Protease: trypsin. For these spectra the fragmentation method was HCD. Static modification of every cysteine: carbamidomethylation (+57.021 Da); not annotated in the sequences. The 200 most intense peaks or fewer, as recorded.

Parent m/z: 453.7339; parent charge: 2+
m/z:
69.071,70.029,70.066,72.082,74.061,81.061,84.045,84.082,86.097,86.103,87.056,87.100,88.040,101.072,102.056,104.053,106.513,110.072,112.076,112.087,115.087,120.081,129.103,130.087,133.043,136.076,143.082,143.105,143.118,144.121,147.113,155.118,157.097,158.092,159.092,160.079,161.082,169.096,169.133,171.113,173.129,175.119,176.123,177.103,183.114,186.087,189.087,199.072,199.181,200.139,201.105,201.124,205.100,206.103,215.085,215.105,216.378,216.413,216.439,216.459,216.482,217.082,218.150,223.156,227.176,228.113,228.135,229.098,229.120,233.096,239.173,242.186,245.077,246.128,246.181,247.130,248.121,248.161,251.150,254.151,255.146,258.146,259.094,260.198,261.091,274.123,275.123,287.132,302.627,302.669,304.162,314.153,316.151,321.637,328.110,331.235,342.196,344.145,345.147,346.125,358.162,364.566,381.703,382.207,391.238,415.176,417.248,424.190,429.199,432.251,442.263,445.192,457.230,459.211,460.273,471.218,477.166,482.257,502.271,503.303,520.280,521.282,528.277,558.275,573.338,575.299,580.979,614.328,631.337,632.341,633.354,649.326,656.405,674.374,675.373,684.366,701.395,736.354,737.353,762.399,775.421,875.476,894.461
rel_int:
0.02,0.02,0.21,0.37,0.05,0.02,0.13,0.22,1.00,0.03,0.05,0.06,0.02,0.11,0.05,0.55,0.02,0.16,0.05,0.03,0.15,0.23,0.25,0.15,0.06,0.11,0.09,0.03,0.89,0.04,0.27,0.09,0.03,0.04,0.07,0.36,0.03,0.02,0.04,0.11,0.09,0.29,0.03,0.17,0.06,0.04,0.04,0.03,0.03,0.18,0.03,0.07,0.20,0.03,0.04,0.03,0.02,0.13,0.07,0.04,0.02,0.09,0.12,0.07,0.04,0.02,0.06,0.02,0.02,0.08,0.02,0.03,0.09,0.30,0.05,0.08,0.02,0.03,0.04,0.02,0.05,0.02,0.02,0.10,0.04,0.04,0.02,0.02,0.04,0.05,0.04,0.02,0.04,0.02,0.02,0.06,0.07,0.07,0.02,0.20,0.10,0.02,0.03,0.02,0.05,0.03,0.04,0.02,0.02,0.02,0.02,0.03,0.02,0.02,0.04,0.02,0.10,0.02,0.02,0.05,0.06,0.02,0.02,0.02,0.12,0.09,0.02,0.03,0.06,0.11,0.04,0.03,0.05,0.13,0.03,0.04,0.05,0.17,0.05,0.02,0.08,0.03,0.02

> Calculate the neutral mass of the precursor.
That works out to 905.453 Da: (m/z − 1.00728) × 2.

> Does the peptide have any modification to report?
No reportable modification.

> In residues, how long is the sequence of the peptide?
It has 8 residues.

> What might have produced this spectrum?
1. MTVDELAK - 99%

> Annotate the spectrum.
- immonium L/I, 86.097
- immonium M, 104.053
- immonium V, 72.082
- y1, 147.113
- y1-H2O, 129.103
- immonium K-NH3, 84.082
- a2, 205.100
- y2-H2O, 200.139
- y1-NH3, 130.087
- immonium E-H2O, 84.045
- y6, 674.374
- y2, 218.150
- int DEL, 358.162
- y5, 575.299
- y7, 775.421
- b2, 233.096
- int VDE, 344.145
- y2-NH3, 201.124
- y3, 331.235
- immonium L/I isotope, 87.100
- immonium E, 102.056
- immonium T, 74.061
- int TVD, 316.151
- y4, 460.273
- b2-H2O, 215.085
- int TVDE, 445.192
- y6 isotope, 675.373
- a2 isotope, 206.103
- immonium D, 88.040
- int VDE isotope, 345.147
- y5-NH3, 558.275
- y4-H2O, 442.263
- int DELA, 429.199
- int VDEL, 457.230
- b3-H2O, 314.153

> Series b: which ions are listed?
b2.

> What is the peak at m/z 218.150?
m/z 218.150, ion y2, the last 2 residues (AK), charge 1+.

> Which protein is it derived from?
Protein disulfide-isomerase (EmuJ_000094600, A0A087VY02), residues 216 to 223.

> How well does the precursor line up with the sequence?
The mass error is +0.5 ppm, as the calculated m/z is 453.7337.